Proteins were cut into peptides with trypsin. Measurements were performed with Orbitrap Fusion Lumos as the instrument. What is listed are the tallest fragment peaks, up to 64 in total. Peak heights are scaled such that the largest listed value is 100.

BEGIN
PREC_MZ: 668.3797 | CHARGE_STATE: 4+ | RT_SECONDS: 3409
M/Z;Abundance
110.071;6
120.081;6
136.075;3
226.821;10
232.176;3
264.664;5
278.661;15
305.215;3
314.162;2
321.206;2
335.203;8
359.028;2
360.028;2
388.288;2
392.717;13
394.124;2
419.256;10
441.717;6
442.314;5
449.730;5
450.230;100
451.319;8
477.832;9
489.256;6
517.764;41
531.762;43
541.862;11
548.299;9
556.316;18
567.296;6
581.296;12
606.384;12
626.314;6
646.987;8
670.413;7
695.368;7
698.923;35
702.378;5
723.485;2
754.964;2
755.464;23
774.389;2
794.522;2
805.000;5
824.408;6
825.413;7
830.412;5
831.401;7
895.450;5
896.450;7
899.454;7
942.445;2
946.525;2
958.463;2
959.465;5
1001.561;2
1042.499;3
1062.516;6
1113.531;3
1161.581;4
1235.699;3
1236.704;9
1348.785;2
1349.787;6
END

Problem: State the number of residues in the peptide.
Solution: 15 residues long.

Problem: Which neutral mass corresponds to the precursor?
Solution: It is 2669.490 Da, since (m/z − 1.00728) × 4 gives that value.

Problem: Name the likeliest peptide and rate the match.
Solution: [+304.2071]-NHLDDYVIGQEQAK[+304.2071]K[+304.2071] 99%

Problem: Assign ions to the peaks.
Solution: 110.071 = immonium H | 136.075 = immonium Y | 278.661 = b2^2 | 305.215 = cleaved tag | 335.203 = b3^2 | 392.717 = b4^2 | 394.124 = internal DDY | 419.256 = b1 | 441.717 = b5-NH3^2 | 442.314 = y2^2 | 450.230 = b5^2 | 451.319 = y1 | 477.832 = y3^2 | 531.762 = b6^2 | 541.862 = y4^2 | 556.316 = b2 | 581.296 = b7^2 | 606.384 = y5^2 | 670.413 = y6^2 | 698.923 = y7^2 | 755.464 = y8^2 | 805.000 = y9^2 | 899.454 = b5 | 1001.561 = y12^2 | 1062.516 = b6 | 1161.581 = b7
Likely also present: [+304.2071]-ENFEAM[+15.9949]QGFHAGWR, charge 3, m/z 667.32; its peaks: 489.256 = y4 | 548.299 = b2 | 626.314 = y5 | 695.368 = b3 | 824.408 = b4 | 895.450 = b5 | 958.463 = y8